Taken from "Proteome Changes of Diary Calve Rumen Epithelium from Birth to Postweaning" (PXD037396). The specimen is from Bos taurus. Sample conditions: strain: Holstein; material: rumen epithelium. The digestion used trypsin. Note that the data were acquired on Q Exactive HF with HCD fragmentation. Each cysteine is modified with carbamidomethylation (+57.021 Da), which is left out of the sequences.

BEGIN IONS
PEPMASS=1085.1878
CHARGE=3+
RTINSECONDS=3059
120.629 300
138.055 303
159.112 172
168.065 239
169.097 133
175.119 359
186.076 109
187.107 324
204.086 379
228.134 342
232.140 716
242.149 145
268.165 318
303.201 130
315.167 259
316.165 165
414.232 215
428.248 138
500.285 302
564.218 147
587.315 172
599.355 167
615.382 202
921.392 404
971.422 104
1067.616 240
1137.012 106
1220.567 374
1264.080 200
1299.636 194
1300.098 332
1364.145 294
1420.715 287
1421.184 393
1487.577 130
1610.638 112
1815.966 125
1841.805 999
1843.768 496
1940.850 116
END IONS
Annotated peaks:
y_1 175.12
y_2 232.14
y_5 564.22
y_12 1487.58
y_15++ 921.39
y_16 1940.85
y_21++ 1220.57
y_22++ 1264.08
b_2 187.11
b_4 414.23
b_2-H2O 169.10
b_3-H2O 268.17
a_2 159.11
int VQ 228.13
int QL 242.15
int SVQ 315.17
int PAF 316.17
int SVQL 428.25
int PAFLA 500.29
int PAFLAV 599.36
Candidate peptides:
  VSVQLEASPAFLAVPEKEQETYCICGN[+0.9840]GR 90%
Modifications: deamidation on N27 | Molecular formula: C140H221N37O48S2 | Explained intensity: 48% | Bond coverage: 10 of 28 | Protein's organism: Bos taurus | Neutral mass: 3252.542 Da | Residues whose order the peaks leave open: V1-S2, V3-Q4, L5-A7, P9-A13, P15-K17, E18-I24, C25-N27